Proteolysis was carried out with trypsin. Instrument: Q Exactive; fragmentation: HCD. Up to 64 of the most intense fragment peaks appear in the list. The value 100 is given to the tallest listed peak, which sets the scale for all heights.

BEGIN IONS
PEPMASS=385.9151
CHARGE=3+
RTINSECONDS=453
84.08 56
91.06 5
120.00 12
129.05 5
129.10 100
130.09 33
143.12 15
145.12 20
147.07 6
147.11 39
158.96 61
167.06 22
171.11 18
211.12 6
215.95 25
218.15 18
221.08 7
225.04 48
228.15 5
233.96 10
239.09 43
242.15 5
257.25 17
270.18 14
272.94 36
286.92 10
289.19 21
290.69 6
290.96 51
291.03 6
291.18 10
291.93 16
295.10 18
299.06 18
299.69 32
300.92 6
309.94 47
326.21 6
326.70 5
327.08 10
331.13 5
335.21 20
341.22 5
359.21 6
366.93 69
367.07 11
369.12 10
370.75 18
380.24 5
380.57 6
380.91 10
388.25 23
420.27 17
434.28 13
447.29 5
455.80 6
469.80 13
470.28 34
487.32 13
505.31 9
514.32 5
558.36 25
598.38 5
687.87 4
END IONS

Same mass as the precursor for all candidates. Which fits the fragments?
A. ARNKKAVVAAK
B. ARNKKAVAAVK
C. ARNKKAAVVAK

A
Match counts for b and y ions: 14 for A, 11 for B and 12 for C.

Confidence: near certain
Fragment annotation:
* 84.08 = Imm-K-NH3
* 129.10 = y1-H2O
* 130.09 = y1-NH3
* 147.11 = y1
* 211.12 = b2-NH3
* 218.15 = y2
* 228.15 = b2
* 242.15 = internal VAA
* 270.18 = internal AVV
* 289.19 = y3
* 290.69 = b5-H2O++
* 291.18 = b5-NH3++
* 299.69 = b5++
* 326.21 = b6-H2O++
* 326.70 = b6-NH3++
* 335.21 = b6++
* 341.22 = internal AVVA
* 380.24 = prec-NH3+++
* 380.57 = prec-NH3+++ M+1
* 388.25 = y4
* 434.28 = b8++
* 469.80 = b9++
* 470.28 = b4
* 487.32 = y5
* 505.31 = b10++
* 558.36 = y6
* 598.38 = b5